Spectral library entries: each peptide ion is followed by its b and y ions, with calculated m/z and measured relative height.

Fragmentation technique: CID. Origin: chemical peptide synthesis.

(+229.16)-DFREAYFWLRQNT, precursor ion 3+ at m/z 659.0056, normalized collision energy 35
324.687	4.0 = b(3)++
345.197	32.0 = b(1)+
389.208	4.0 = b(4)++
424.727	4.0 = b(5)++
492.266	4.0 = b(2)+
506.258	8.0 = b(6)++
518.268	3.0 = y(4)+
564.285	2.0 = y(8)++
579.793	12.0 = b(7)++
599.804	7.0 = y(9)++
631.352	14.0 = y(5)+
648.367	28.0 = b(3)+
664.325	1.0 = y(10)++
672.832	11.0 = b(8)++
729.374	13.0 = b(9)++
742.376	2.0 = y(11)++
777.409	2.0 = b(4)+
807.425	21.0 = b(10)++
815.910	100.0 = y(12)++
817.432	48.0 = y(6)+
848.446	2.0 = b(5)+
871.454	1.0 = b(11)++
928.476	2.0 = b(12)++
964.500	6.0 = y(7)+
1127.563	2.0 = y(8)+
1158.578	1.0 = b(7)+
1198.600	3.0 = y(9)+
1327.643	1.0 = y(10)+

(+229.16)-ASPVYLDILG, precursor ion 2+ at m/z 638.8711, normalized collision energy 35
530.318	20.0 = y(5)+
584.361	20.0 = b(4)+
747.424	20.0 = b(5)+
860.508	60.0 = b(6)+
975.535	100.0 = b(7)+
976.535	40.0 = y(9)+
1088.619	40.0 = b(8)+

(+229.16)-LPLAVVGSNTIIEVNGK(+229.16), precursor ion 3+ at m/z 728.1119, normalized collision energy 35
343.254	14.5 = b(1)+
376.276	22.6 = y(1)+
433.297	59.7 = y(2)+
440.307	6.5 = b(2)+
444.771	8.1 = y(6)++
501.313	3.2 = y(7)++
547.340	100.0 = y(3)+
551.837	3.2 = y(8)++
553.391	4.8 = b(3)+
608.859	1.6 = y(9)++
624.428	32.3 = b(4)+
646.409	51.6 = y(4)+
652.375	8.1 = y(10)++
680.885	4.8 = y(11)++
775.451	53.2 = y(5)+
779.954	1.6 = y(13)++
815.472	3.2 = y(14)++
822.565	30.7 = b(6)+
879.586	4.8 = b(7)+
888.535	80.7 = y(6)+
920.541	1.6 = y(16)++
966.619	6.5 = b(8)+
1001.619	11.3 = y(7)+
1080.661	8.1 = b(9)+
1102.667	3.2 = y(8)+
1181.709	6.5 = b(10)+
1294.793	12.9 = b(11)+
1407.877	3.2 = b(12)+

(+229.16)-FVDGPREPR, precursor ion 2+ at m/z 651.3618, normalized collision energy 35
272.172	36.0 = y(2)+
356.198	4.0 = y(6)++
377.239	3.0 = b(1)+
401.214	2.0 = y(3)+
476.307	3.0 = b(2)+
515.780	3.0 = b(7)++
557.315	2.0 = y(4)+
564.306	6.0 = b(8)++
591.334	100.0 = b(3)+
711.390	77.0 = y(6)+
826.417	1.0 = y(7)+
901.509	3.0 = b(6)+
1030.552	48.0 = b(7)+
1127.605	2.0 = b(8)+

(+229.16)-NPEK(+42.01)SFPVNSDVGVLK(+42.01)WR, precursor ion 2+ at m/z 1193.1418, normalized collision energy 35
344.213	15.0 = b(1)+
361.198	2.0 = y(2)+
441.266	4.0 = b(2)+
531.304	8.0 = y(3)+
570.308	22.0 = b(3)+
644.388	12.0 = y(4)+
686.359	1.0 = b(10)++
740.414	37.0 = b(4)+
743.456	4.0 = y(5)+
779.922	1.0 = y(13)++
793.407	1.0 = b(12)++
800.478	25.0 = y(6)+
827.446	39.0 = b(5)+
899.546	100.0 = y(7)+
974.514	50.0 = b(6)+
1013.046	7.0 = b(16)++
1014.573	11.0 = y(8)+
1071.567	4.0 = b(7)+
1101.605	12.0 = y(9)+
1106.086	1.0 = b(17)++
1170.636	10.0 = b(8)+
1215.648	14.0 = y(10)+
1284.679	8.0 = b(9)+
1314.716	5.0 = y(11)+
1371.711	3.0 = b(10)+
1411.769	83.0 = y(12)+
1486.738	28.0 = b(11)+
1558.838	15.0 = y(13)+
1585.806	4.0 = b(12)+
1642.827	2.0 = b(13)+
1645.870	16.0 = y(14)+
1741.896	3.0 = b(14)+
1815.975	5.0 = y(15)+
1854.980	2.0 = b(15)+

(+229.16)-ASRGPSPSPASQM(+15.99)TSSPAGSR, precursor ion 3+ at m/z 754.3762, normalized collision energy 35
485.269	33.3 = b(8)++
646.799	33.3 = y(13)++
661.326	33.3 = y(7)+
676.860	100.0 = b(12)++
762.374	33.3 = y(8)+
887.933	33.3 = b(16)++

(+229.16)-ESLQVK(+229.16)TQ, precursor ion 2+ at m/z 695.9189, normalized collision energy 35
248.124	2.0 = y(2)+
359.213	15.0 = b(1)+
446.245	12.0 = b(2)+
559.329	15.0 = b(3)+
572.361	100.0 = b(6)++
605.382	26.0 = y(3)+
622.884	69.0 = b(7)++
704.450	11.0 = y(4)+
786.456	15.0 = b(5)+
832.509	13.0 = y(5)+
945.593	6.0 = y(6)+
1032.625	22.0 = y(7)+
1143.714	4.0 = b(6)+

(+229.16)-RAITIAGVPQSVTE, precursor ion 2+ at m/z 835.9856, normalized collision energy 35
249.108	1.0 = y(2)+
386.271	1.0 = b(1)+
456.795	5.0 = b(7)++
506.329	9.0 = b(8)++
554.856	2.0 = b(9)++
563.267	2.0 = y(5)+
570.393	3.0 = b(3)+
618.885	15.0 = b(10)++
660.320	41.0 = y(6)+
662.401	19.0 = b(11)++
671.440	2.0 = b(4)+
711.935	26.0 = b(12)++
759.388	2.0 = y(7)+
762.459	26.0 = b(13)++
784.524	8.0 = b(5)+
855.561	8.0 = b(6)+
887.447	2.0 = y(9)+
912.583	11.0 = b(7)+
1011.651	100.0 = b(8)+
1236.763	5.0 = b(10)+
1323.795	2.0 = b(11)+
1422.863	3.0 = b(12)+

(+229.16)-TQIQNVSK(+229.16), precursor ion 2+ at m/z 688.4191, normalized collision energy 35
331.218	32.1 = b(1)+
376.276	71.6 = y(1)+
402.742	3.7 = y(5)++
459.276	100.0 = b(2)+
463.308	82.7 = y(2)+
562.376	38.3 = y(3)+
572.361	53.1 = b(3)+
676.419	45.7 = y(4)+
700.419	27.1 = b(4)+
804.478	64.2 = y(5)+
814.462	46.9 = b(5)+
913.530	50.6 = b(6)+
917.562	46.9 = y(6)+
1000.562	42.0 = b(7)+
1045.620	37.0 = y(7)+

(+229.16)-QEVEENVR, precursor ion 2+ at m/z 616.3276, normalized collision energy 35
358.229	28.6 = b(1)+
388.230	50.0 = y(3)+
487.271	71.4 = b(2)+
517.273	71.4 = y(4)+
586.340	57.1 = b(3)+
646.315	14.3 = y(5)+
715.382	100.0 = b(4)+
745.384	57.1 = y(6)+
844.425	71.4 = b(5)+
874.427	35.7 = y(7)+
958.468	50.0 = b(6)+
1057.536	35.7 = b(7)+

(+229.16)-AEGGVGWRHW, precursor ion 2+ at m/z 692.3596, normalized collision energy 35
301.207	12.0 = b(1)+
342.156	16.0 = y(2)+
430.250	26.0 = b(2)+
487.271	5.0 = b(3)+
498.257	5.0 = y(3)+
521.785	100.0 = b(8)++
542.260	1.0 = y(9)++
544.293	11.0 = b(4)+
590.315	85.0 = b(9)++
643.361	20.0 = b(5)+
684.336	12.0 = y(4)+
700.383	15.0 = b(6)+
741.358	12.0 = y(5)+
840.426	4.0 = y(6)+
886.462	16.0 = b(7)+
897.448	6.0 = y(7)+
954.469	37.0 = y(8)+
1042.563	25.0 = b(8)+
1083.512	14.0 = y(9)+
1179.622	1.0 = b(9)+

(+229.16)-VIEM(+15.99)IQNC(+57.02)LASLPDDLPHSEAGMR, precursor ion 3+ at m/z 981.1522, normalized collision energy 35
329.239	4.0 = b(1)+
363.181	1.0 = y(3)+
394.179	4.0 = y(7)++
434.218	6.0 = y(4)+
442.323	13.0 = b(2)+
499.248	5.0 = y(9)++
556.761	5.0 = y(10)++
563.261	7.0 = y(5)+
571.365	24.0 = b(3)+
614.275	2.0 = y(11)++
650.293	12.0 = y(6)+
662.801	29.0 = y(12)++
718.401	16.0 = b(4)+
719.343	12.0 = y(13)++
762.859	6.0 = y(14)++
787.352	10.0 = y(7)+
798.378	7.0 = y(15)++
831.485	23.0 = b(5)+
854.920	4.0 = y(16)++
884.404	45.0 = y(8)+
934.935	3.0 = y(17)++
959.543	73.0 = b(6)+
997.488	11.0 = y(9)+
1055.986	1.0 = y(19)++
1073.586	9.0 = b(7)+
1112.515	8.0 = y(10)+
1146.582	7.0 = b(18)++
1186.046	1.0 = y(21)++
1190.098	1.0 = b(19)++
1227.542	3.0 = y(11)+
1233.617	6.0 = b(8)+
1250.567	1.0 = y(22)++
1254.619	5.0 = b(20)++
1290.138	4.0 = b(21)++
1318.649	4.0 = b(22)++
1324.595	100.0 = y(12)+
1346.701	5.0 = b(9)+
1384.169	2.0 = b(23)++
1417.738	5.0 = b(10)+
1437.679	7.0 = y(13)+
1504.770	4.0 = b(11)+
1524.711	10.0 = y(14)+
1595.748	4.0 = y(15)+
1617.854	5.0 = b(12)+
1944.961	1.0 = b(15)+

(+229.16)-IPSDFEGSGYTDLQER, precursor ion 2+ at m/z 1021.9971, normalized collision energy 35
343.254	34.0 = b(1)+
432.220	1.0 = y(3)+
440.307	2.0 = b(2)+
534.751	1.0 = y(9)++
545.304	46.0 = y(4)+
642.366	44.0 = b(4)+
660.331	3.0 = y(5)+
701.318	1.0 = y(12)++
761.379	7.0 = y(6)+
789.434	5.0 = b(5)+
850.874	21.0 = y(15)++
918.477	19.0 = b(6)+
924.442	3.0 = y(7)+
975.498	4.0 = b(7)+
981.464	39.0 = y(8)+
1062.531	4.0 = b(8)+
1068.496	5.0 = y(9)+
1119.552	3.0 = b(9)+
1125.517	29.0 = y(10)+
1254.560	6.0 = y(11)+
1282.615	4.0 = b(10)+
1383.663	5.0 = b(11)+
1401.628	57.0 = y(12)+
1498.690	32.0 = b(12)+
1516.655	3.0 = y(13)+
1603.687	2.0 = y(14)+
1611.774	5.0 = b(13)+
1700.740	100.0 = y(15)+
1868.875	6.0 = b(15)+

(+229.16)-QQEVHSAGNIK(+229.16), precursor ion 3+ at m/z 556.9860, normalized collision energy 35
245.184	1.0 = y(2)++
330.716	8.0 = y(4)++
358.229	5.0 = b(1)+
366.234	1.0 = y(5)++
376.276	77.0 = y(1)+
409.750	8.0 = y(6)++
426.232	94.0 = b(5)++
469.748	90.0 = b(6)++
478.280	36.0 = y(7)++
486.287	11.0 = b(2)+
489.360	33.0 = y(2)+
505.267	23.0 = b(7)++
527.814	41.0 = y(8)++
533.778	45.0 = b(8)++
590.799	37.0 = b(9)++
592.335	8.0 = y(9)++
603.403	31.0 = y(3)+
615.330	87.0 = b(3)+
647.341	58.0 = b(10)++
656.365	7.0 = y(10)++
660.424	85.0 = y(4)+
714.398	100.0 = b(4)+
731.461	57.0 = y(5)+
818.493	67.0 = y(6)+
851.457	14.0 = b(5)+
938.489	4.0 = b(6)+
955.552	4.0 = y(7)+